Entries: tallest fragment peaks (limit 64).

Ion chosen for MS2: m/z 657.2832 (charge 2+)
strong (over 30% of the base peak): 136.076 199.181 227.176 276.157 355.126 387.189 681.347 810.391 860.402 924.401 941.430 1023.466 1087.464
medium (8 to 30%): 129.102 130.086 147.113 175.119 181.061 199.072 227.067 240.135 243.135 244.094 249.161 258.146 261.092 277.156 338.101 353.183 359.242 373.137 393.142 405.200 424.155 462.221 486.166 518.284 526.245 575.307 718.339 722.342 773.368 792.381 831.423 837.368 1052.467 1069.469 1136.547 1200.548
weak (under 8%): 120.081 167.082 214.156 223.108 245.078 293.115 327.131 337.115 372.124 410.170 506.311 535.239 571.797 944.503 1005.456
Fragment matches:
129.10  y1-18
130.09  y1-17
136.08  imm Y
147.11  y1
227.07  b2-18
243.14  internal LE
244.09  internal DQ
245.08  b2
249.16  internal YL-28
258.15  y2-18
261.09  internal ME
276.16  y2
277.16  internal YL
293.12  internal EY
355.13  b3-18
373.14  b3
387.19  y3-18
405.20  y3
424.16  internal MEY
486.17  b4-18
518.28  y4
526.25  y8-18^2+
535.24  internal EYLE
681.35  y5
792.38  y6-18
810.39  y6
924.40  y7-17
941.43  y7
1052.47  y8-17
Proposed peptides:
#1 EDQMEYLEEK [almost certain, 99%]
Modifications: none | Monoisotopic mass: 1312.5493 Da | Explained intensity: 51% | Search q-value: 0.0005 | Measured neutral mass: 1312.552 Da

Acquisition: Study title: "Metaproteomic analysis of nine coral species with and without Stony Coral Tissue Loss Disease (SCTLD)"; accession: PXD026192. Sample details: organism: Pseudodiploria clivosa; material: coral nubbin (tissue with skeleton). The protease here was trypsin. The measurements were made on Orbitrap Fusion Lumos.